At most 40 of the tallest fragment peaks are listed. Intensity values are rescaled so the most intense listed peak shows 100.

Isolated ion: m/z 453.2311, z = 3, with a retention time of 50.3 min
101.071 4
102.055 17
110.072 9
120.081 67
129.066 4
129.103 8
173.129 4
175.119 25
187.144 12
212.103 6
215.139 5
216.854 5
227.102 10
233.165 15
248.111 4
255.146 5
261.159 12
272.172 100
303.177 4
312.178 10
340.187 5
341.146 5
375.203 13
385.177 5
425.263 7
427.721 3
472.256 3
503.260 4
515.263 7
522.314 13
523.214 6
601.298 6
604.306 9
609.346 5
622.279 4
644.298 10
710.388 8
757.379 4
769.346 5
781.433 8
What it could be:
- FLNPEIEQDPR - 0.99
Modified residues: none; Elemental formula: C60H92N16O20; Monoisotopic mass: 1356.6674 Da; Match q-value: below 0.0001; Protein's organism: Streptococcus mutans; Measured neutral mass: 1356.671 Da; Order not fixed by the main ion series: F1-L2, Q8-D9
Explained peaks:
175.119  y1
272.172  y2
515.263  y4
644.298  y5
757.379  y6
261.159  b2
375.203  b3
472.256  b4
601.298  b5
255.146  y2-NH3
233.165  a2
212.103  internal-NP
227.102  internal-PE
340.187  internal-PEI
341.146  internal-NPE
101.071  imm(Q)
102.055  imm(E)
120.081  imm(F)

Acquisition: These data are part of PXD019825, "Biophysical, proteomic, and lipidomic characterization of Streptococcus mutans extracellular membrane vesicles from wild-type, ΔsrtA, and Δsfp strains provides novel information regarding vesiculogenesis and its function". In terms of species, the sample is from Streptococcus mutans serotype C. Proteins were cut into peptides with trypsin. Measured on Q Exactive HF.